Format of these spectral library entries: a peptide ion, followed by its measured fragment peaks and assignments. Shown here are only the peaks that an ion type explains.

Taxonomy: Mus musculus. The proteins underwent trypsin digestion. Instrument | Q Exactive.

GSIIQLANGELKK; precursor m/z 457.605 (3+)
983.552 / 23 [y9-NH3]
872.519 / 51 [y8]
759.437 / 55 [y7]
742.414 / 7 [y7-NH3]
688.401 / 38 [y6]
671.374 / 10 [y6-NH3]
574.357 / 28 [y5]
492.281 / 6 [y9-NH3^2+]
491.789 / 19 [y9-H2O^2+]
388.293 / 23 [y3]
355.232 / 10 [internal-IIQ]
301.114 / 8 [internal-NGE]
275.207 / 36 [y2]
258.145 / 25 [b3]
257.197 / 5 [y2-H2O]
243.134 / 4 [internal-EL]
242.186 / 31 [internal-LK]
242.150 / 81 [internal-IQ]
240.134 / 41 [b3-H2O]
227.176 / 13 [internal-II]
225.123 / 23 [internal-EL-H2O]
214.155 / 26 [internal-IQ-CO]
199.180 / 57 [internal-II-CO]
186.088 / 4 [internal-AN]
185.129 / 8 [internal-LA]
172.071 / 6 [internal-NG]
147.113 / 34 [y1]
145.061 / 17 [b2]
130.086 / 10 [y1-NH3]
129.102 / 100 [y1-H2O]
Estimated probability: 99%

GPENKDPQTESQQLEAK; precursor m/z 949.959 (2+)
1501.753 / 6 [y13]
1373.655 / 25 [y12]
1258.629 / 100 [y11]
1033.516 / 10 [y9]
932.468 / 10 [y8]
803.426 / 29 [y7]
641.288 / 64 [b6]
624.266 / 28 [b6-NH3]
623.279 / 26 [b6-H2O]
588.336 / 6 [y5]
526.263 / 8 [b5]
509.235 / 7 [b5-NH3]
508.252 / 4 [b5-H2O]
469.241 / 7 [internal-PENK]
460.277 / 17 [y4]
398.167 / 10 [b4]
381.141 / 10 [b4-NH3]
358.172 / 9 [internal-NKD]
347.193 / 7 [y3]
341.145 / 5 [internal-PEN]
329.182 / 30 [y3-H2O]
284.124 / 20 [b3]
266.113 / 18 [b3-H2O]
256.129 / 8 [a3]
244.092 / 10 [internal-EN]
243.145 / 11 [internal-NK]
243.134 / 6 [internal-LE]
227.103 / 5 [internal-PE]
226.118 / 30 [internal-PQ]
218.150 / 39 [y2]
216.097 / 8 [internal-SQ]
155.082 / 31 [b2]
147.112 / 6 [y1]
130.086 / 6 [y1-NH3]
129.102 / 51 [y1-H2O]
127.086 / 23 [a2]
Estimated probability: 99%

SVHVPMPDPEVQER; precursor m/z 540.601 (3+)
969.466 / 4 [y8]
863.414 / 4 [b8]
757.385 / 100 [y6]
660.332 / 36 [y5]
651.331 / 18 [b6]
642.322 / 14 [y5-H2O]
531.289 / 55 [y4]
520.289 / 11 [b5]
441.180 / 5 [internal-PMPD]
432.221 / 21 [y3]
423.235 / 52 [b4]
405.222 / 4 [b4-H2O]
395.242 / 11 [a4]
379.196 / 20 [y6^2+]
324.167 / 100 [b3]
306.156 / 38 [b3-H2O]
304.161 / 5 [y2]
237.135 / 26 [internal-VH]
228.135 / 4 [internal-VQ]
227.103 / 23 [internal-PE]
213.087 / 61 [internal-PD]
209.140 / 4 [internal-VH-CO]
199.108 / 16 [internal-PE-CO]
197.129 / 4 [internal-VP]
187.108 / 4 [b2]
185.092 / 13 [internal-PD-CO]
175.119 / 45 [y1]
169.133 / 5 [internal-VP-CO]
159.113 / 7 [a2]
158.092 / 6 [y1-NH3]
Estimated probability: 99%